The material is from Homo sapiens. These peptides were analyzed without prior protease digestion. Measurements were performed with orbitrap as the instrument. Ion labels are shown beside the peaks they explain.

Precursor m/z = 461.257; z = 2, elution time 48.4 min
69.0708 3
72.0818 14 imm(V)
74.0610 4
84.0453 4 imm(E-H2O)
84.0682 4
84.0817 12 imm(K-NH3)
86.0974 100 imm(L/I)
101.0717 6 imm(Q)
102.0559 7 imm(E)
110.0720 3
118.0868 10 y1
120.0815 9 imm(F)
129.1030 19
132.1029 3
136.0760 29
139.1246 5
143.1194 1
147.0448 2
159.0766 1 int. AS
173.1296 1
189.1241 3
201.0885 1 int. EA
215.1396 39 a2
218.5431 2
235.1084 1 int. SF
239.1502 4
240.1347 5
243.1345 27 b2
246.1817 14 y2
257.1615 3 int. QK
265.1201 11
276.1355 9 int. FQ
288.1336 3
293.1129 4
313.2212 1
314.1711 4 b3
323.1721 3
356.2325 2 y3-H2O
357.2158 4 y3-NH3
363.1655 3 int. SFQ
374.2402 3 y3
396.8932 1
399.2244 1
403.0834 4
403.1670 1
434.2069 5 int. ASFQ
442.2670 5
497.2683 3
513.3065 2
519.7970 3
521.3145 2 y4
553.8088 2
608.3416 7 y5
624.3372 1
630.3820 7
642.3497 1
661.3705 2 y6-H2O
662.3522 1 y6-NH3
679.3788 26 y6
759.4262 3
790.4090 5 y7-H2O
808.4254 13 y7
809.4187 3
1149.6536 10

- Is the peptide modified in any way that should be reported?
  None.

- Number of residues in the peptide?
  8 residues in total.

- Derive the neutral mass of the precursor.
  920.499 Da, where the mass equals 2 times (m/z − 1.00728).

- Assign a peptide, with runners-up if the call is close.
  IEASFQKV
Estimated confidence: 0.99

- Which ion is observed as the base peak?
  m/z 86.0974 corresponds to imm(L/I), i.e. the immonium ion of leucine or isoleucine.

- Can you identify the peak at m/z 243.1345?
  The m/z 243.1345 peak is b2, meaning the first 2 residues (IE), charge 1+.

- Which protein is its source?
  KRAB domain-containing protein 5 (KRBOX5, Q7Z2F6), residues 91 to 98.